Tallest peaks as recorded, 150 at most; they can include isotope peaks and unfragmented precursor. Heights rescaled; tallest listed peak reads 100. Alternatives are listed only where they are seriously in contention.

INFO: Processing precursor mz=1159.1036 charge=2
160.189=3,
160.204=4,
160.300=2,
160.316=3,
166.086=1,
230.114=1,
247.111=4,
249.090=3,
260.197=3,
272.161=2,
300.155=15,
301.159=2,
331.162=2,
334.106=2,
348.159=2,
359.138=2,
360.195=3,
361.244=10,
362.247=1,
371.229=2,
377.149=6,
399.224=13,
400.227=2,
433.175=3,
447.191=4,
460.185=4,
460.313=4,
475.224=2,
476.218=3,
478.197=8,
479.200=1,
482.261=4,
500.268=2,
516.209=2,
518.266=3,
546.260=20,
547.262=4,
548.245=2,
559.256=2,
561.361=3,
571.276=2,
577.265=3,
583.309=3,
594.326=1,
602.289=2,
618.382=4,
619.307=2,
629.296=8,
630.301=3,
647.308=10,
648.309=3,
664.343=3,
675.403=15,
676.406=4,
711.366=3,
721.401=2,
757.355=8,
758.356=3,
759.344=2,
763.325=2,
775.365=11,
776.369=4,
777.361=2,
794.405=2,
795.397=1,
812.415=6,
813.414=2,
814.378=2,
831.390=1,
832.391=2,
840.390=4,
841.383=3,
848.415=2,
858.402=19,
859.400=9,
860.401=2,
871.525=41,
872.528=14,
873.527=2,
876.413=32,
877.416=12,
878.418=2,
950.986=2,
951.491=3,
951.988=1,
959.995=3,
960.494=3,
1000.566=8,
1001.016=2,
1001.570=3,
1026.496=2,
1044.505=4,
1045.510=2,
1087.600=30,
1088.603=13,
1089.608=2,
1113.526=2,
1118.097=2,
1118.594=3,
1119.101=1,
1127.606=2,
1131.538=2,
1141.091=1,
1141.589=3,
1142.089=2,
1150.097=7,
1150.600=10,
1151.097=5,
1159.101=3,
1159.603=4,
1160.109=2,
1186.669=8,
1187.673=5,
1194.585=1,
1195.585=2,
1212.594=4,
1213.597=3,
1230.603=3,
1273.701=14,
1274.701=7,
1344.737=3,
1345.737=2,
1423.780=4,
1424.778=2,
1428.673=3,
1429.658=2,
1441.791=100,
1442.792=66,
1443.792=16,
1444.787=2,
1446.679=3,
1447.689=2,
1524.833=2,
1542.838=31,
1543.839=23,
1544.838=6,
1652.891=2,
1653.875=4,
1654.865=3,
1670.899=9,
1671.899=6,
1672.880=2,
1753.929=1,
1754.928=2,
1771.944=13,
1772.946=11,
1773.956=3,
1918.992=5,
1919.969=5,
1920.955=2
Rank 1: ADIVM(+15.99)TQTPASVSEPVGGTVTIK
Probability: 0.99
Mods: oxidation on M5
Mass error: +1.9 ppm
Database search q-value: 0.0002
Order taken from the database: A1-I3, P15-V16, I22-K23
Peak assignments: 230.11 = internal TQ; 247.11 = internal VM(+15.99); 249.09 = internal M(+15.99)T; 260.20 = y2; 272.16 = a3; 300.16 = b3; 301.16 = b3 13C; 331.16 = internal TQT; 348.16 = internal VM(+15.99)T; 359.14 = internal M(+15.99)TQ-18; 360.20 = internal IVM(+15.99); 361.24 = y3; 362.25 = y3 13C; 371.23 = a4; 377.15 = internal M(+15.99)TQ; 399.22 = b4; 400.23 = b4 13C; 460.31 = y4; 475.22 = internal DIVM(+15.99); 476.22 = internal VM(+15.99)TQ; 478.20 = internal M(+15.99)TQT; 479.20 = internal M(+15.99)TQT 13C; 482.26 = b5-64; 518.27 = a5; 546.26 = b5; 547.26 = b5 13C; 561.36 = y5; 571.28 = internal PASVSE; 583.31 = b6-64; 618.38 = y6; 629.30 = b6-18; 630.30 = b6-18 13C; 647.31 = b6; 648.31 = b6 13C; 675.40 = y7; 676.41 = y7 13C; 711.37 = b7-64; 721.40 = y15^2+; 757.36 = b7-18; 758.36 = b7-18 13C; 775.37 = b7; 776.37 = b7 13C; 812.42 = b8-64; 813.41 = b8-64 13C; 848.42 = a8; 858.40 = b8-18; 859.40 = b8-18 13C; 860.40 = b8-18 13C2; 871.53 = y9; 872.53 = y9 13C; 873.53 = y9 13C2; 876.41 = b8; 877.42 = b8 13C; 878.42 = b8 13C2; 950.99 = y19-18^2+; 951.49 = y19-18^2+ 13C; 951.99 = y19-18^2+ 13C2; 960.00 = y19^2+; 960.49 = y19^2+ 13C; 1000.57 = y10; 1001.02 = y20-17^2+; 1001.57 = y10 13C; 1026.50 = b10-18; 1044.51 = b10; 1045.51 = b10 13C; 1087.60 = y11; 1088.60 = y11 13C; 1089.61 = y11 13C2; 1113.53 = b11-18; 1131.54 = b11; 1150.10 = prec-18^2+; 1150.60 = prec-18^2+ 13C; 1151.10 = prec-18^2+ 13C2; 1159.10 = prec^2+; 1159.60 = prec^2+ 13C; 1160.11 = prec^2+ 13C2; 1186.67 = y12; 1187.67 = y12 13C; 1212.59 = b12-18; 1213.60 = b12-18 13C; 1230.60 = b12; 1273.70 = y13; 1274.70 = y13 13C; 1344.74 = y14; 1345.74 = y14 13C; 1423.78 = y15-18; 1424.78 = y15-18 13C; 1428.67 = b14-18; 1429.66 = b14-17; 1441.79 = y15; 1442.79 = y15 13C; 1443.79 = y15 13C2; 1444.79 = y15 13C3; 1446.68 = b14; 1447.69 = b14 13C; 1524.83 = y16-18; 1542.84 = y16; 1543.84 = y16 13C; 1544.84 = y16 13C2; 1652.89 = y17-18; 1653.88 = y17-17; 1654.87 = y17-17 13C; 1670.90 = y17; 1671.90 = y17 13C; 1753.93 = y18-18; 1754.93 = y18-18 13C; 1771.94 = y18; 1772.95 = y18 13C; 1773.96 = y18 13C2; 1918.99 = y19

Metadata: Species listed for the study: Caenorhabditis briggsae and Pristionchus pacificus. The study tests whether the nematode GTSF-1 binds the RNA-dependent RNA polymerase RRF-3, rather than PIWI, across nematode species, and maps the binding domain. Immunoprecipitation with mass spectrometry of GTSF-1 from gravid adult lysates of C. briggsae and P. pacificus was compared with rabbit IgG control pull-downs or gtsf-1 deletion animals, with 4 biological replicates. The sample: material: whole animals (gravid adults); genotype: wild type; treatment: IgG control (rabbit IgG); time: adult; extract: immunoprecipitation. The sample was digested using trypsin. The mass spectrometer used was Q Exactive Plus, with HCD as the fragmentation method.